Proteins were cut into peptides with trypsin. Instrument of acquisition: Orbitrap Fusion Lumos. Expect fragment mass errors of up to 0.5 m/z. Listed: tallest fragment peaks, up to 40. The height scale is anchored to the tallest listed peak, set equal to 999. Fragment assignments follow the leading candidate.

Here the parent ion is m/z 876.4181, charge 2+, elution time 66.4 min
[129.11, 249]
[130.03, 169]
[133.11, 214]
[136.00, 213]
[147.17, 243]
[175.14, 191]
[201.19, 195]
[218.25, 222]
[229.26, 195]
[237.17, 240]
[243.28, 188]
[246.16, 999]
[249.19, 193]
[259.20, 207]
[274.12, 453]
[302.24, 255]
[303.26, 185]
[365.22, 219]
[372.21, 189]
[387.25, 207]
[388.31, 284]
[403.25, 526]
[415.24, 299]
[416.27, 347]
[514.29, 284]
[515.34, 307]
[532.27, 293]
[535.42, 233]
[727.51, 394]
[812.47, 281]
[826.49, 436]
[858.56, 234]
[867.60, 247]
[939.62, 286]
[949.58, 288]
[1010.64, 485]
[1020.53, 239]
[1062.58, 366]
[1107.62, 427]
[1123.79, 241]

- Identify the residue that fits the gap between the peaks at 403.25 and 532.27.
  They sit 129.02 apart, and that matches glutamate (E) (residue mass 129.04).

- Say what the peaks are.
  [(147.17, "y1 +K"), (218.25, "y2 +A"), (388.31, "y4 +GL"), (535.42, "y5 +F"), (949.58, "y9"), (1020.53, "y10 +A"), (1107.62, "y11 +S"), (274.12, "b2 +C(cam)L"), (403.25, "b3 +E"), (532.27, "b4 +E"), (129.11, "y1-H2O"), (201.19, "y2-NH3"), (514.29, "b4-H2O"), (133.11, "a1"), (246.16, "a2"), (867.60, "prec-H2O 2+")]

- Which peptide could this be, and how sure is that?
  C(cam)LEELSAGNNEFGLAK (prob. 99%)